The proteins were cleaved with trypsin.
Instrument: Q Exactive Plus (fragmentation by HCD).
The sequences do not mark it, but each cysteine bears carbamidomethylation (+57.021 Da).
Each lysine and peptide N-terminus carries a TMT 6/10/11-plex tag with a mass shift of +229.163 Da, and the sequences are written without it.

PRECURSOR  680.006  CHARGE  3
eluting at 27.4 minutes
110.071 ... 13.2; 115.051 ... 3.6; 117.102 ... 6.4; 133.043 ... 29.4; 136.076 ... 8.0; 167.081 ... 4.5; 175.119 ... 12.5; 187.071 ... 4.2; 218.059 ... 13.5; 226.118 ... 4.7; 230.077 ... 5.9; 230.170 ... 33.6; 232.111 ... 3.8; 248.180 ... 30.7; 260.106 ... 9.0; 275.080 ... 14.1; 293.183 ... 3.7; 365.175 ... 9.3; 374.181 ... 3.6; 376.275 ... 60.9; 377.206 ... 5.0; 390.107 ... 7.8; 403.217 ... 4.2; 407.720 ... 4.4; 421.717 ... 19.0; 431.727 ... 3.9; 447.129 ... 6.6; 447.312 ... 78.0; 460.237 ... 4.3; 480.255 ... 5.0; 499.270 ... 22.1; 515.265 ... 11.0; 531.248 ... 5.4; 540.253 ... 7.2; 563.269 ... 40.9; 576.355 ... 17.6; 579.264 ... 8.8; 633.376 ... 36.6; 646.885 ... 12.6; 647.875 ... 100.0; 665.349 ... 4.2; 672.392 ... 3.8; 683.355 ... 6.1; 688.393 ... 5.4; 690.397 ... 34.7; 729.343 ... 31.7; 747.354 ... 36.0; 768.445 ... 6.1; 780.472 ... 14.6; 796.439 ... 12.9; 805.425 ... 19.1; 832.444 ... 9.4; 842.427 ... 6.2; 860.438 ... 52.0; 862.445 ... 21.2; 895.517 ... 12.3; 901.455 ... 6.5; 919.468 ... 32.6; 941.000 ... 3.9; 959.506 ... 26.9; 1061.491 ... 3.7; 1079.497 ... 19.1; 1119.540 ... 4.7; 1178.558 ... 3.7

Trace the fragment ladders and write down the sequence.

The precursor at m/z 680.006 with charge 3+ has a neutral mass of 2036.996 Da.

y ions in order from the C-terminus, measured from water plus a proton (19.018):
y1 376.275: +357.257 = K(+229.16)
y2 447.312: +71.037 = A
y3 576.355: +129.043 = E
y4 633.376: +57.021 = G
y5 690.397: +57.021 = G
y6 805.425: +115.028 = maybe D
y7 862.445: +57.020 = G
y8 919.468: +57.023 = G
y9 1079.497: +160.029 = C(+57.02)
y10 1178.558: +99.061 = V
From: last y ion; to: whole peptide (MH+); difference: 859.45 = a gap, left open

Stepping through the b ions from the N-terminus, beginning from a proton (1.007):
b1 377.206: +376.199 = M(+15.99) with the terminal +229.16
b? 563.269: +186.063 = a gap that could be W, or A + D, or E + G
b? 747.354: +184.085 = a gap that could be P + S
b? 860.438: +113.084 = L/I
b? 959.506: +99.068 = V
b? 1119.540: +160.034 = C(+57.02)

Putting the steps together: M(ox)<gap 186.063><gap 184.085>LVCGG<gap 115.028>GGEAK. This is not a full sequence. I and L are not distinguished.

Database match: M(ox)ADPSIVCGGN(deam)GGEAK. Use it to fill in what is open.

AD accounts for the 186.063 gap (calc. 186.064).
PS accounts for the 184.085 gap (calc. 184.085).
N(deam) accounts for the 115.028 gap (calc. 115.027).
Its calculated mass is 2036.991 Da, and the precursor gives 2036.996.

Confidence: very high, 99%
Assigned peaks:
115.051: int GG
133.043: C(cam) immonium
187.071: int AD
218.059: int CG
230.077: int GGN(deam)
230.170: cleaved tag
232.111: int VC-CO
260.106: int VC
275.080: int CGG
376.275: y1
377.206: b1
390.107: int CGGN(deam)
403.217: y6^2
431.727: y7^2
447.312: y2
460.237: y8^2
499.270: b3-CH4SO
531.248: y9-H2O^2
540.253: y9^2
563.269: b3
576.355: y3
633.376: y4
672.392: y5-H2O
683.355: b5-CH4SO
690.397: y5
729.343: b5-H2O
747.354: b5
796.439: b6-CH4SO
805.425: y6
832.444: a6
842.427: b6-H2O
860.438: b6
862.445: y7
901.455: y8-H2O
919.468: y8
959.506: b7
1061.491: y9-H2O
1079.497: y9
1119.540: b8
1178.558: y10